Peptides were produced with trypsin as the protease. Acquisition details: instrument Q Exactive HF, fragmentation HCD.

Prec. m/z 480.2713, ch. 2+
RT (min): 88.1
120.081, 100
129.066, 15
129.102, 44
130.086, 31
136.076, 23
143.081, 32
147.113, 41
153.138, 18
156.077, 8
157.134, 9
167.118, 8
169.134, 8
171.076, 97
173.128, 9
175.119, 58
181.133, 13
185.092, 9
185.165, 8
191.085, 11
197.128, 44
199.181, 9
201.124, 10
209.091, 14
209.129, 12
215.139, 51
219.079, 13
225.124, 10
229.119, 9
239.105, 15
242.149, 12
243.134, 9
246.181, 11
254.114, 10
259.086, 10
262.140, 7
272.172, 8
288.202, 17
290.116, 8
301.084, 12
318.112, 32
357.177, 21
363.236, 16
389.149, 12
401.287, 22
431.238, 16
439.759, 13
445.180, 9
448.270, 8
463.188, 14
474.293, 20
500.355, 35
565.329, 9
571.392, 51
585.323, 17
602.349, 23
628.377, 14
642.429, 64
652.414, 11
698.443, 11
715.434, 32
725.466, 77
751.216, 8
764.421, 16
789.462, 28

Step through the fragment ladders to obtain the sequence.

The 2+ precursor at m/z 480.2713 corresponds to a neutral mass of 958.528 Da.

y series, C-terminal residue first, counted from water plus a proton (19.018):
y1 175.119: +156.101 = R
y2 288.202: +113.083 = L/I
y3 401.287: +113.085 = L/I
y4 500.355: +99.068 = V
y5 571.392: +71.037 = A
y6 642.429: +71.037 = A
y7 789.462: +147.033 = M(+15.99)
Final y -> MH+: 170.07 = Q with the terminal +42.01

Series: b; read from: N-terminus; start: a proton (1.007):
b1 171.076: +170.069 = Q with the terminal +42.01
b2 318.112: +147.036 = M(+15.99)
b3 389.149: +71.037 = A

The matched peptide reads [+42.0106]-QM[+15.9949]AAVLLR and has a calculated mass of 958.527 Da. These steps cannot tell L from I.

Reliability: 0.90
Marked peaks: a1 (143.081), b1 (171.076), y1 (175.119), int AAV (242.149), b2-CH4SO (254.114), y2 (288.202), a2 (290.116), b2-NH3 (301.084), b2 (318.112), b3 (389.149), y3 (401.287), precursor-CH4SO(2+) (448.270), y4 (500.355), y5 (571.392), y6 (642.429), y7-CH4SO (725.466), y7 (789.462)